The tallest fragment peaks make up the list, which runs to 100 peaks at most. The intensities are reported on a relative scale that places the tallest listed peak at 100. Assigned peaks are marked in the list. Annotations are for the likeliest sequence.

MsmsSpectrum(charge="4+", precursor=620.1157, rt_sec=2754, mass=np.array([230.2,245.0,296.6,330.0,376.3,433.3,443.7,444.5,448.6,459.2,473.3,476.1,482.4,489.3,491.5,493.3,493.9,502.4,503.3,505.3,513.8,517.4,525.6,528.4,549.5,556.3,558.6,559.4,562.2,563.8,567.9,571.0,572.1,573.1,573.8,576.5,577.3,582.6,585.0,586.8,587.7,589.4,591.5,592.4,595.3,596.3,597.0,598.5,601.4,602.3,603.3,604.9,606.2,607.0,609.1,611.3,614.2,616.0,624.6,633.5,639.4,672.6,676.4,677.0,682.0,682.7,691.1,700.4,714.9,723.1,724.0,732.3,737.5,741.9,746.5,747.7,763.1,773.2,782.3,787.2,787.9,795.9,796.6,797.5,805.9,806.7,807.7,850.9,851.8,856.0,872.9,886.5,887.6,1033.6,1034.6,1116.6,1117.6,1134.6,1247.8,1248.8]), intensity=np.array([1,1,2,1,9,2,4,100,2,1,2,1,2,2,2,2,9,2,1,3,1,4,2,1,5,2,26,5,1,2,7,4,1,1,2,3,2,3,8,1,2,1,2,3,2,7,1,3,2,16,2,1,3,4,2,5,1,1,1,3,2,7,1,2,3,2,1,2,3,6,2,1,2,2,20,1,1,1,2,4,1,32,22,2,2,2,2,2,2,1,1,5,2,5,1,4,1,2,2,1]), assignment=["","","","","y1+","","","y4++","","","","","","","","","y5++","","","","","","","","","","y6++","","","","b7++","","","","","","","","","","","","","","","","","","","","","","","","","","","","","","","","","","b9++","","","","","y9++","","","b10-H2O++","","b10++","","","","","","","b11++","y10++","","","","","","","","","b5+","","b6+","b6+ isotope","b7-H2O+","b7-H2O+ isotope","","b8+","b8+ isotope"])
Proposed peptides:
  (tmt)-LLDEWFTLDEVPK(tmt)GK(tmt) 0.99
Modified residues: a TMT 6/10/11-plex tag on the N-terminus, a TMT 6/10/11-plex tag on K13 and a TMT 6/10/11-plex tag on K15 | Formula: C108[13C]12H188N21[15N]3O31 | Monoisotopic mass: 2476.4186 Da | Cleavages seen: 8 of 14 | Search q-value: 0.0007 | Measured neutral mass: 2476.434 Da | Order not fixed by the main ion series: L1-W5, P12-G14

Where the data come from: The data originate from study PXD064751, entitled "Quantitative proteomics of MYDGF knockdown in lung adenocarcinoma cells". The sample originates from Homo sapiens. Digest: trypsin. Recorded with CID fragmentation (instrument: Orbitrap Fusion Lumos). Fragment m/z values are accurate only to about 0.5.